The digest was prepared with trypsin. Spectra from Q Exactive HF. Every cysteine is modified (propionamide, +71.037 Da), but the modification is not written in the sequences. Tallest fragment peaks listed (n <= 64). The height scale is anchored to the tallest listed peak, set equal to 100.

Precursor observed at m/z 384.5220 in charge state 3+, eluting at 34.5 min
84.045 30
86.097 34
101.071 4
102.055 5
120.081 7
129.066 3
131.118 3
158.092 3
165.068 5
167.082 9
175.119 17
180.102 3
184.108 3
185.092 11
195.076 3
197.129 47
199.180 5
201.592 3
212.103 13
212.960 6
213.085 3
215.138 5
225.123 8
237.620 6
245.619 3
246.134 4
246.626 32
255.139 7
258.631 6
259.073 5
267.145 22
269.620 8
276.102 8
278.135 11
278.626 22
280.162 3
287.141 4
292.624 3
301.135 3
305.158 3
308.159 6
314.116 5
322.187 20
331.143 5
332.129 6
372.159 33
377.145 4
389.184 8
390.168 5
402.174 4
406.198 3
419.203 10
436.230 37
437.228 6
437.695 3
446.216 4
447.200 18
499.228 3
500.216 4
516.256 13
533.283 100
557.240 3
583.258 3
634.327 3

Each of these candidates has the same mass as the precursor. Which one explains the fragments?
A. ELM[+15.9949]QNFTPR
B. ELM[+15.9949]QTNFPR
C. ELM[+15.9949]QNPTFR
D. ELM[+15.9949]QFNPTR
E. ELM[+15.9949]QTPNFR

Candidate E. Counting the matched b and y ions gives 3 for A, 5 for B, 4 for C, 3 for D and 7 for E.

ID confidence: 99%
Matched peaks:
m/z 175.119: y1
m/z 322.187: y2
m/z 436.230: y3
m/z 533.283: y4
m/z 267.145: y4^2
m/z 634.327: y5
m/z 390.168: b3
m/z 158.092: y1-NH3
m/z 305.158: y2-NH3
m/z 419.203: y3-NH3
m/z 516.256: y4-NH3
m/z 258.631: y4-NH3^2
m/z 225.123: b2-H2O
m/z 372.159: b3-H2O
m/z 500.216: b4-H2O
m/z 102.055: a1
m/z 215.138: a2
m/z 184.108: PN-CO internal
m/z 212.103: PN internal
m/z 276.102: M[+15.9949]Q internal
m/z 377.145: M[+15.9949]QT internal
m/z 389.184: LM[+15.9949]Q internal
m/z 84.045: imm(E-H2O)
m/z 86.097: imm(L/I)
m/z 101.071: imm(Q)
m/z 120.081: imm(F)